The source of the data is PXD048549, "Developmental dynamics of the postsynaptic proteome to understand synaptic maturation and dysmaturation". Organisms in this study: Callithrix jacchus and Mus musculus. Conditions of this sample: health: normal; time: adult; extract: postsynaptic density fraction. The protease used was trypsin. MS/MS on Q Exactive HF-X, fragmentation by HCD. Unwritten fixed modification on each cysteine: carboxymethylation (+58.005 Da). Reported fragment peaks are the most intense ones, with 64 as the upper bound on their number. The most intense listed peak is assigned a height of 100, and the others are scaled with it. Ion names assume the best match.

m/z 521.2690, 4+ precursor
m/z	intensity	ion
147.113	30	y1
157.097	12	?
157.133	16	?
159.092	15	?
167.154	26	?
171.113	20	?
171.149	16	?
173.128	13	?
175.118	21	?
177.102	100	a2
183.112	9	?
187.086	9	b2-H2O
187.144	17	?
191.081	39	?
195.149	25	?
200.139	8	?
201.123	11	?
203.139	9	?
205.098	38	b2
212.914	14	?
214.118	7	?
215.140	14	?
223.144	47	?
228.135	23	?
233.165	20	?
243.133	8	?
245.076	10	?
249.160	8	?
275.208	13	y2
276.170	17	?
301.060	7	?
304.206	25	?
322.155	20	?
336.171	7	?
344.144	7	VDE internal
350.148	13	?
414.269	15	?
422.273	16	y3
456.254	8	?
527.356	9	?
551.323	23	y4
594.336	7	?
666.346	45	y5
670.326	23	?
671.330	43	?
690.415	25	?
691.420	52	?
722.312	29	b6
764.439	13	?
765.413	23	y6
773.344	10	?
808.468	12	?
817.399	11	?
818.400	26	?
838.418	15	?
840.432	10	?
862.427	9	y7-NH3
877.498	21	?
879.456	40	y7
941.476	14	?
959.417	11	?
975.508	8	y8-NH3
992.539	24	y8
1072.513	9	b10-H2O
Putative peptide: GFLKDCPTGILNVDEFKK
Probability: 0.99
Elemental formula: C94H148N22O29S; Theoretical neutral mass: 2081.0503 Da; Precursor mass error: -1.6 ppm; Intensity explained: 34%; Backbone bonds with an ion: 10 of 17; Measured neutral mass: 2081.047 Da; Order not fixed by the main ion series: G1-F2, L3-C6, P7-I10